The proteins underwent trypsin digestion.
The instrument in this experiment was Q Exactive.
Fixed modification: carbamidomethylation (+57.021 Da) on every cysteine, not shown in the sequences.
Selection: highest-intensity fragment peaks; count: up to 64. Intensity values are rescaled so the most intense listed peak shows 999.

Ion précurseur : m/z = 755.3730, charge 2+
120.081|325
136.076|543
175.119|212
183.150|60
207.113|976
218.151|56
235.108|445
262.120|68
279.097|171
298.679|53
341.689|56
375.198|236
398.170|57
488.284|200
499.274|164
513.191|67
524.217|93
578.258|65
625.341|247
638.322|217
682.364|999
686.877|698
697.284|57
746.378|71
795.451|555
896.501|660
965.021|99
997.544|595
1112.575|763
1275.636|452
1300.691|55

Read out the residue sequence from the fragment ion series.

The precursor is at m/z 755.3730, its charge is 2+, and its neutral mass is 1508.731 Da.

y ladder, starting at 19.018 for water plus a proton, read from the C-terminus:
y1 175.119: +156.101 = R
y3 375.198: +200.079 = perhaps A + E (order unknown)
y4 488.284: +113.086 = L/I
y5 625.341: +137.057 = H
y6 682.364: +57.023 = G
y7 795.451: +113.087 = L/I
y8 896.501: +101.050 = T
y9 997.544: +101.043 = T
y10 1112.575: +115.031 = D
y11 1275.636: +163.061 = Y
MH+ - last y ion: 234.10 = perhaps A + Y, or F + S, or H + P (order unknown)

b series, read from the N-terminus, beginning at a proton (1.007):
b2 235.108: +234.101 = perhaps A + Y, or F + S, or H + P (order unknown)
b3 398.170: +163.062 = Y
b4 513.191: +115.021 = D

These singly charged ions give only part of the sequence: [234.101]YDTTLGHL[200.079]R. L stands for leucine or isoleucine, which have the same mass.

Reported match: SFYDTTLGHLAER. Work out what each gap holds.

SF accounts for the 234.101 gap (calc. 234.100).
AE accounts for the 200.079 gap (calc. 200.080).
Total: 1508.726 Da calculated, 1508.731 Da from the precursor.

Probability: 99%
Marked peaks:
* 175.119 = y1
* 375.198 = y3
* 488.284 = y4
* 625.341 = y5
* 682.364 = y6
* 341.689 = y6^2+
* 795.451 = y7
* 896.501 = y8
* 997.544 = y9
* 499.274 = y9^2+
* 1112.575 = y10
* 1275.636 = y11
* 638.322 = y11^2+
* 235.108 = b2
* 398.170 = b3
* 513.191 = b4
* 697.284 = b6-H2O
* 207.113 = a2
* 746.378 = parent-H2O^2+
* 279.097 = internal YD
* 120.081 = Imm-F
* 136.076 = Imm-Y